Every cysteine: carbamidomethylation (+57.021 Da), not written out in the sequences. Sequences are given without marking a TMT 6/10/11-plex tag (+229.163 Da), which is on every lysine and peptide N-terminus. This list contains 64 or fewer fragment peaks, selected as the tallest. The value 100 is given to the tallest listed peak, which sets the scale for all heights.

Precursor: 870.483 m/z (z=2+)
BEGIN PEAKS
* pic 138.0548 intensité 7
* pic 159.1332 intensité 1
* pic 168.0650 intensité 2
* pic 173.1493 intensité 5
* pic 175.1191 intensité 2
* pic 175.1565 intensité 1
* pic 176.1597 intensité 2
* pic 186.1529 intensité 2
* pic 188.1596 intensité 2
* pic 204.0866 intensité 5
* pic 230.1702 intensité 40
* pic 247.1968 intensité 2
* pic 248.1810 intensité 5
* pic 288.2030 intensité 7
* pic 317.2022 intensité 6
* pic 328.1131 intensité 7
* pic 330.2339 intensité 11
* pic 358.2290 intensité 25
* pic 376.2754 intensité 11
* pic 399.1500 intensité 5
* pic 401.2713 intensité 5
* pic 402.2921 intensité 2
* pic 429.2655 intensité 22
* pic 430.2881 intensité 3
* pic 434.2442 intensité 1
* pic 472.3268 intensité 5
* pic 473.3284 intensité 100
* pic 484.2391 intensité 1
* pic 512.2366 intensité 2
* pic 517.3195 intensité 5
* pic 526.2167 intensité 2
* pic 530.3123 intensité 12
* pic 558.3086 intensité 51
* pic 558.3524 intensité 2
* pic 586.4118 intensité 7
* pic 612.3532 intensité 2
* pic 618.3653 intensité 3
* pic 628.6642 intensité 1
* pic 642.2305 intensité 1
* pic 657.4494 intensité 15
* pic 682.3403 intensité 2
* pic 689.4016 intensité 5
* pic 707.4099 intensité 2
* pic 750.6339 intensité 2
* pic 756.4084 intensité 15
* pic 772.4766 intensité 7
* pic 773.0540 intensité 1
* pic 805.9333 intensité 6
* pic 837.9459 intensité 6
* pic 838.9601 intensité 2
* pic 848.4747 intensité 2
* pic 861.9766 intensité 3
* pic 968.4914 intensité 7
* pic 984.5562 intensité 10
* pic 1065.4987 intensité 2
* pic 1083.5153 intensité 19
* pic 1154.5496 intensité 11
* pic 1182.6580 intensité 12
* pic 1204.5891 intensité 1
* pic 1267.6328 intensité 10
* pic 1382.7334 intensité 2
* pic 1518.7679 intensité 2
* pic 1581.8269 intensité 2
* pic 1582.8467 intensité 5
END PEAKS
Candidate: QAEPTPDDALPK
Chance of being right: 0.99
Modifications: only the fixed ones | Molecular formula: C71[13C]8H128N16[15N]2O25 | Monoisotopic mass: 1738.9507 Da | Intensity explained: 78% | Bonds covered: 9 of 11 | Protein: Protein VAC14 homolog (VAC14, Q08AM6) | Protein positions: 348-359 | Taxon: Homo sapiens | Observed mass: 1738.951 Da | Residues the ladder does not order: P4-T5, P6-D7
Ion assignments:
ion	m/z
y2+	473.3284
b3+	558.3086
tag ion	230.1702
b1+	358.2290
b2+	429.2655
b8+	1083.5153
b5+	756.4084
y4+	657.4494
a3+	530.3123
y9+	1182.6580
y1+	376.2754
a1+	330.2339
b9+	1154.5496
y7+	984.5562
b10+	1267.6328
internal PDD	328.1131
y5+	772.4766
y3+	586.4118
b7+	968.4914
a2+	401.2713
internal PDDA	399.1500
parent-NH3++	861.9766
y11+	1382.7334
b8-H2O+	1065.4987
internal PDDAL	512.2366
internal PTPDD	526.2167

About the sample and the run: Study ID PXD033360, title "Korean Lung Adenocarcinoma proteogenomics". Species sampled: Homo sapiens. Recorded for this sample: material: lung tissue; clinical group: never-smoker lung adenocarcinoma without EGFR or ALK alteration; extract: tryptic peptides, high-pH reversed-phase fraction, global proteome; fraction: 10. The sample was digested using trypsin. Fragmentation was carried out by HCD, with Q Exactive as the instrument.